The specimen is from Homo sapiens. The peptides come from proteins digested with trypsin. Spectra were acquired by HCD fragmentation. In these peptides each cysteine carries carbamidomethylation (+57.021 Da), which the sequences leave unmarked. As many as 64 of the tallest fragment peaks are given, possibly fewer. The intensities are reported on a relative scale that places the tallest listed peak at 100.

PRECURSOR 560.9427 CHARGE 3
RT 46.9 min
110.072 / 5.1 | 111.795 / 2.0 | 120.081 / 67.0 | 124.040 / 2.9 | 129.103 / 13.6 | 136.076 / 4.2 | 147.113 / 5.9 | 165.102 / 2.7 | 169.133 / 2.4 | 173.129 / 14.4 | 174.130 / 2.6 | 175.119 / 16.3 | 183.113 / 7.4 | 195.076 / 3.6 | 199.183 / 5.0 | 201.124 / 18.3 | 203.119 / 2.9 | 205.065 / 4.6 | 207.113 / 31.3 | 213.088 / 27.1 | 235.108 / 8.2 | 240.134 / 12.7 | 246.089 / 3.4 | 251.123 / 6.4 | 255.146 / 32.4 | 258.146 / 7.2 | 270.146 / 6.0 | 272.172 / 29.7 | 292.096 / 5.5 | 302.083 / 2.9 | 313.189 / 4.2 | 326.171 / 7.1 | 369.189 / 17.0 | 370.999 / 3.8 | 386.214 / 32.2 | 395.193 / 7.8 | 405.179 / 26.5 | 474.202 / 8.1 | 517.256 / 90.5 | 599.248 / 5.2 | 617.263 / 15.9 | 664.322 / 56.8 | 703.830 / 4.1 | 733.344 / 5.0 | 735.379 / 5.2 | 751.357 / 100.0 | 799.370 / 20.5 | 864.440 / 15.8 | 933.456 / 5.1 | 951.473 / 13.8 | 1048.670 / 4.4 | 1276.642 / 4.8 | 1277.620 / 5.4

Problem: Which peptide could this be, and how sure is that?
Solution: LSGM(ox)PDLSLSFMNPR, 0.99

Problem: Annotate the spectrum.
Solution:
175.119 → y1 +R
272.172 → y2 +P
386.214 → y3 +N
517.256 → y4 +M
664.322 → y5 +F
751.357 → y6 +S
864.440 → y7 +L
951.473 → y8 +S
1276.642 → y11 +PDL
201.124 → b2 +LS
258.146 → b3 +G
405.179 → b4 +M(ox)
617.263 → b6 +PD
255.146 → y2-NH3
369.189 → y3-NH3
733.344 → y6-H2O
933.456 → y8-H2O
703.830 → y12-NH3++
183.113 → b2-H2O
240.134 → b3-H2O
599.248 → b6-H2O
799.370 → b8-H2O
173.129 → a2
205.065 → internal GM(ox)
207.113 → internal SF-CO
213.088 → internal PD
235.108 → internal SF
246.089 → internal MN
292.096 → internal SGM(ox)
326.171 → internal PDL
120.081 → imm(F)
174.130 → a2 isotope